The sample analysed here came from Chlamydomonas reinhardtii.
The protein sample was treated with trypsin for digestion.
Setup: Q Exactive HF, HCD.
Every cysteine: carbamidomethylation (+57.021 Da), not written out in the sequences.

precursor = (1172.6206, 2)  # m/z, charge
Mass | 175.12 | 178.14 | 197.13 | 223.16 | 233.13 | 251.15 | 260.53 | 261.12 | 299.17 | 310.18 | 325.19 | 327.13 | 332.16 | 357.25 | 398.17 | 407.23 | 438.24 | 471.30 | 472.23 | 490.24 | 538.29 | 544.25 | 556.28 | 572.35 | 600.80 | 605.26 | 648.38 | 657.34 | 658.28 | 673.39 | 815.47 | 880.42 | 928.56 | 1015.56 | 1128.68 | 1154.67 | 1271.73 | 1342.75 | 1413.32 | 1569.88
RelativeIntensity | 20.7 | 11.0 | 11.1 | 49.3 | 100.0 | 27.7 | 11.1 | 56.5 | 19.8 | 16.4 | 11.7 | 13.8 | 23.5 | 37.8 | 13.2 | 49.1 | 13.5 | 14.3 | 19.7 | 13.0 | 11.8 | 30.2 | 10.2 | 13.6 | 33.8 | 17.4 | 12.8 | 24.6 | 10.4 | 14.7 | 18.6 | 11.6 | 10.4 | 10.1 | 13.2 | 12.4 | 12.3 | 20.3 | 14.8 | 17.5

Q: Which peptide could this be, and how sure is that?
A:
* PYAGTDAVNIAAANSLAATTNPLK (confident, 99%)

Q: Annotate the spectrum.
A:
- 233.13: a2
- 261.12: b2
- 299.17: NIA internal
- 325.19: NPL internal
- 332.16: b3
- 357.25: y3
- 471.30: y4
- 472.23: b5-18
- 490.24: b5
- 572.35: y5
- 605.26: b6
- 658.28: b7-18
- 673.39: y6
- 815.47: y8
- 928.56: y9
- 1342.75: y14
- 1569.88: y16

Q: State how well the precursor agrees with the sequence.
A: Expected m/z 1172.6108; deviation +8.4 ppm.

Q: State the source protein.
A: Uncharacterized protein (CHLRE_09g392867v5, A0A2K3DCH9), residues 3057 to 3080 (shared; other genes: 1).

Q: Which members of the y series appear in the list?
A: y3, y4, y5, y6, y8, y9, y14 and y16.

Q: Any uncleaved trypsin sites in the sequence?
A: Count: 0.